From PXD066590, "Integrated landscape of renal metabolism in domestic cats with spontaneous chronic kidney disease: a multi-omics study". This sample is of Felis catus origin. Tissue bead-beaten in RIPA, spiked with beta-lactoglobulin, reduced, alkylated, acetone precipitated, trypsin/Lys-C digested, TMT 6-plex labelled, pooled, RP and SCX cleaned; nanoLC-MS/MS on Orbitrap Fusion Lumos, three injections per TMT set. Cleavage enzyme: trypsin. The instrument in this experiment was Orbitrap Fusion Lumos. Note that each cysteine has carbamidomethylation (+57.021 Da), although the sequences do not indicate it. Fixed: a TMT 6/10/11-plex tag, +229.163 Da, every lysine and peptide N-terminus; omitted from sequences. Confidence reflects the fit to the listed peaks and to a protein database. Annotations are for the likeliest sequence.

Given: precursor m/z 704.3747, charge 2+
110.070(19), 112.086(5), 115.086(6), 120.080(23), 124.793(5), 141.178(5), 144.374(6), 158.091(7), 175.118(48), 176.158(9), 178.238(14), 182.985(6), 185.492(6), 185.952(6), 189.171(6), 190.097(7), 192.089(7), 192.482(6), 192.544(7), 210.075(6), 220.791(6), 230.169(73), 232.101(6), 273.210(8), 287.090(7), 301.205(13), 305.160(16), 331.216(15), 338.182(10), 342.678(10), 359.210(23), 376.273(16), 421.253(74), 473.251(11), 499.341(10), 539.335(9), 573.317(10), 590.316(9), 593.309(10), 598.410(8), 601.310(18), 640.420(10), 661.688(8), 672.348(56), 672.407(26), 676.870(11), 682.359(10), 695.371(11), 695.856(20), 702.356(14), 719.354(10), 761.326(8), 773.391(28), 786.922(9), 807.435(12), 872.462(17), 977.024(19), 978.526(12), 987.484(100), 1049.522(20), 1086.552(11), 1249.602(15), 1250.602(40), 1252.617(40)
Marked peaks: 987.484 b7; 421.253 y3; 230.169 cleaved tag; 175.118 y1; 773.391 b5; 359.210 b1; 120.080 F immonium; 1049.522 y9; 695.856 precursor-NH3 2+; 601.310 b3; 872.462 b6; 305.160 y2-NH3; 331.216 a1; 702.356 b4; 807.435 y7; 695.371 precursor-H2O 2+; 1086.552 b8; 473.251 b2; 573.317 a3; 158.091 y1-NH3; 112.086 R-NH3 immonium
Possible sequences:
#1 ENQTAVDVFR 99%
Modified residues: only the fixed ones
Formula: C58[13C]4H99N16[15N]O20
Calculated mass: 1406.7357 Da
Precursor mass error: -0.6 ppm
Matched intensity: 52%
Cleavages seen: 9 of 9
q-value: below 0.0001
Protein match: Ras homolog, mTORC1 binding (RHEB, A0ABI7XTV7)
Location: 247-256
Species: Felis catus